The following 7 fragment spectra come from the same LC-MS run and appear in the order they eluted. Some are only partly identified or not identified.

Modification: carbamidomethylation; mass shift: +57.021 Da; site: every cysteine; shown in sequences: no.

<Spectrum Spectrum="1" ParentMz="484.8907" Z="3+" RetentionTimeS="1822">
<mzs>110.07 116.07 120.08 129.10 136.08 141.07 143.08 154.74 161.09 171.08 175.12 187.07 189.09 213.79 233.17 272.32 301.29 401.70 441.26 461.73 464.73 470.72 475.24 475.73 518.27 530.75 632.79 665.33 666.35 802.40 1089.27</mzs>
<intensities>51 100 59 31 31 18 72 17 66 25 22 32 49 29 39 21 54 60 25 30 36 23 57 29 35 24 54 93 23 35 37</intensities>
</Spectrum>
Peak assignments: 175.12 is y1+; 518.27 is y5+; 665.33 is y6+; 802.40 is y7+; 401.70 is y7++; 475.24 is y8++; 632.79 is y11++; 189.09 is b2+; 171.08 is b2-H2O+; 161.09 is a2+; 187.07 is int. GE; 110.07 is imm H; 120.08 is imm F
Candidates: {"STGEEFHFQTGGR": "confident, 99%"}
Chemical formula: C62H89N19O22 | Theoretical neutral mass: 1451.6430 Da | Matched intensity: 50% | Backbone bonds with an ion: 6 of 12 | Source protein: Fibroblast growth factor-binding protein 2 (FGFBP2, Q9BYJ0)

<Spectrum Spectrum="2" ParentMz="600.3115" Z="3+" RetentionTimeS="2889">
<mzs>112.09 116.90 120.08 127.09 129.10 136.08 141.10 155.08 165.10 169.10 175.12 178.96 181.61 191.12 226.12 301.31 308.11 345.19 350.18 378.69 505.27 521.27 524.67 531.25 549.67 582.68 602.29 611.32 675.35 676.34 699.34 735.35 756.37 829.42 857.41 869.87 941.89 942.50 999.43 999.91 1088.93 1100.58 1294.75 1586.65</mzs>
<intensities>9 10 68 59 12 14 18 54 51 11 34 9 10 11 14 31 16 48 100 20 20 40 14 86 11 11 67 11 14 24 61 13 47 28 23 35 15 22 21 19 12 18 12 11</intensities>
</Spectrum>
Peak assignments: 175.12 is y1+; 345.19 is y3+; 531.25 is y5+; 602.29 is y6+; 699.34 is y7+; 350.18 is y7++; 756.37 is y8+; 378.69 is y8++; 857.41 is y9+; 611.32 is y13++; 155.08 is b2+; 521.27 is b6+; 675.35 is b8+; 829.42 is b10+; 942.50 is b11+; 1100.58 is b13+; 127.09 is a2+; 141.10 is int. PA-CO; 169.10 is int. PA; 226.12 is int. GPA; 112.09 is imm R-NH3
Candidates: {"GPP(ox)GPVGPPGLTGPAGEP(ox)GR": "leaning, 65%"}

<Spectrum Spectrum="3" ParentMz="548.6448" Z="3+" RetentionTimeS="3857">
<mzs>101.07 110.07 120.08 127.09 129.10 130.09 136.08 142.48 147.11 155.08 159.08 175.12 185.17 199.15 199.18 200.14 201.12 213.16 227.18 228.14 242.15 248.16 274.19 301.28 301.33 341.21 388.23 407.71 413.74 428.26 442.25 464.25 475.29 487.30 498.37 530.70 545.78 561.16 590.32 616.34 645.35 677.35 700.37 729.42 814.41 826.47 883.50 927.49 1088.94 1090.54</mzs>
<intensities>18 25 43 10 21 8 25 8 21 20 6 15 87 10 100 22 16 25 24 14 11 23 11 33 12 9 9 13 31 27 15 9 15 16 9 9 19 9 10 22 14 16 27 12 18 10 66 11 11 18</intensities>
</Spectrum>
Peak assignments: 147.11 is y1+; 248.16 is y2+; 475.29 is y4+; 590.32 is y5+; 677.35 is y6+; 814.41 is y7+; 407.71 is y7++; 927.49 is y8+; 464.25 is y8++; 1090.54 is y9+; 545.78 is y9++; 227.18 is b2+; 129.10 is y1-H2O+; 130.09 is y1-NH3+; 700.37 is y12-NH3++; 199.18 is a2+; 101.07 is imm Q; 110.07 is imm H; 136.08 is imm Y
Candidates: {"LLQVVYLHSN(deam)NITK selected as M+1": "fairly confident, 85%", "LLQ(deam)VVYLHSN(deam)NITK": "doubtful, 5%"}
Deamidation and a 13C precursor both add about 1 Da.
Chemical formula: C75H123N19O22 | Theoretical neutral mass: 1641.9090 Da | Matched intensity: 41% | Backbone bonds with an ion: 9 of 13 | Source protein: Biglycan (BGN, P21810)

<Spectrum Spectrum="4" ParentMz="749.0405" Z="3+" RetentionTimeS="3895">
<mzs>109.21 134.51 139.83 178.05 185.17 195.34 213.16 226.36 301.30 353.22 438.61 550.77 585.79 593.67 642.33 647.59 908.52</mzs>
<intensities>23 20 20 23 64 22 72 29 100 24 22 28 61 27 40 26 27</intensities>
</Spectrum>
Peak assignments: 642.33 is y10++; 213.16 is b2+; 185.17 is a2+
Candidates: {"LVVECVM(ox)NNVTCTRIYEK selected as M+1": "tentative, 40%"}

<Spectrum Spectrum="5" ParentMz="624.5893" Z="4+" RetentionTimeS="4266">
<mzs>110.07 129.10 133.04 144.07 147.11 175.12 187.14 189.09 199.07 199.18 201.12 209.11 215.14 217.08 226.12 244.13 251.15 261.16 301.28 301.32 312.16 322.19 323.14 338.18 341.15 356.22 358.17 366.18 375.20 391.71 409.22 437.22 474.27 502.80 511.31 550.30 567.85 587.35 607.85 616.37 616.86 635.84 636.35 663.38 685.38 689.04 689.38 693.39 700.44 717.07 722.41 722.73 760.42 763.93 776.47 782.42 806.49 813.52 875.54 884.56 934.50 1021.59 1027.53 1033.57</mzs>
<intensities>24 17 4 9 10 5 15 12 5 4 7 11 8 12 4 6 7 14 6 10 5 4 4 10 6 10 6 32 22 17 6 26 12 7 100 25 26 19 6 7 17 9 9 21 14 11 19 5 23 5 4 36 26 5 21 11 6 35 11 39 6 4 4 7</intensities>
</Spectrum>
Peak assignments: 175.12 is y1+; 356.22 is y6++; 635.84 is y11++; 685.38 is y12++; 689.04 is y19+++; 722.73 is y20+++; 760.42 is y21+++; 217.08 is b2+; 1027.53 is b10+; 199.07 is b2-H2O+; 312.16 is b3-H2O+; 189.09 is a2+; 636.35 is y11++ 13C; 689.38 is y19+++ 13C
Candidates: {"DTLTSRPAQGVVTTLEN(deam)VSPPRR": "fairly confident, 85%"}
Chemical formula: C105H179N33O37 | Theoretical neutral mass: 2494.3140 Da | Matched intensity: 20% | Backbone bonds with an ion: 8 of 22 | Source protein: Fibronectin (FN1, P02751)

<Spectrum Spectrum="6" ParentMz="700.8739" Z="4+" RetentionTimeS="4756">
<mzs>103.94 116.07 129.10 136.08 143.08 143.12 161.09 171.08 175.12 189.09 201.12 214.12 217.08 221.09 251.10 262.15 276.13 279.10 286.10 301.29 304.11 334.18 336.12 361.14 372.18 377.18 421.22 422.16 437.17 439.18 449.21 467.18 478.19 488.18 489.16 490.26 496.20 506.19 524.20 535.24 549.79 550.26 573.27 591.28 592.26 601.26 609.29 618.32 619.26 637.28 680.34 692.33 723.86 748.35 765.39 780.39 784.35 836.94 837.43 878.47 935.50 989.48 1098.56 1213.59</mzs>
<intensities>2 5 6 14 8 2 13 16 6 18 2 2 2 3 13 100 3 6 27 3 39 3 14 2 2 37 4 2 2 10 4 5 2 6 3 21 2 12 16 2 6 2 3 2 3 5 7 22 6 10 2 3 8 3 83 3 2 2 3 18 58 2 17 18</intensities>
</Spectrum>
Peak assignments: 175.12 is y1+; 989.48 is y8+; 680.34 is y11++; 723.86 is y12++; 780.39 is y13++; 836.94 is y14++; 550.26 is y9-H2O++; 143.12 is a2+; 136.08 is imm Y
Candidates: {"GLKPGVVYEGQLISIQ(deam)QYGHQEVTR": "doubtful, 35%", "GLKPGVVYEGQLISIQQ(deam)YGHQEVTR": "doubtful, 30%"}
The peaks do not settle the modification site.

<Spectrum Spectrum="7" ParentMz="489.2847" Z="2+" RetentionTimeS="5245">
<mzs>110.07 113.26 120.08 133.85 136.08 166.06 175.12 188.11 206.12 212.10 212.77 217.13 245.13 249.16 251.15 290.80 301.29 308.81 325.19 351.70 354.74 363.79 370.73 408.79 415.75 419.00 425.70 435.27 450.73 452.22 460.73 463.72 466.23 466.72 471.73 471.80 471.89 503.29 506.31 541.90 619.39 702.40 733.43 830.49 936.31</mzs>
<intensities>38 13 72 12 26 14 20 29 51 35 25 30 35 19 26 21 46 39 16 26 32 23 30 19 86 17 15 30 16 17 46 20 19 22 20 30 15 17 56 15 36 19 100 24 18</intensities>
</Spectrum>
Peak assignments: 175.12 is y1+; 435.27 is y3+; 506.31 is y4+; 619.39 is y5+; 733.43 is y6+; 830.49 is y7+; 415.75 is y7++; 245.13 is b2+; 217.13 is a2+; 120.08 is imm F
Candidates: {"FPNLAFIR": "confident, 99%"}
Chemical formula: C48H72N12O10 | Theoretical neutral mass: 976.5494 Da | Matched intensity: 37% | Backbone bonds with an ion: 6 of 7 | Source protein: Prolargin (PRELP, P51888)

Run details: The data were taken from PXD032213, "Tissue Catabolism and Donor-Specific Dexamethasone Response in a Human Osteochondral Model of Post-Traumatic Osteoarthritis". The sample originates from Homo sapiens. Experimental condition: material: articular cartilage; clinical group: normal (Collins grade 0-1); treatment: no treatment; time: 21 days culture; medium: low-glucose phenol red-free DMEM. Digestion: trypsin. Instrument: Q Exactive HF-X, HCD.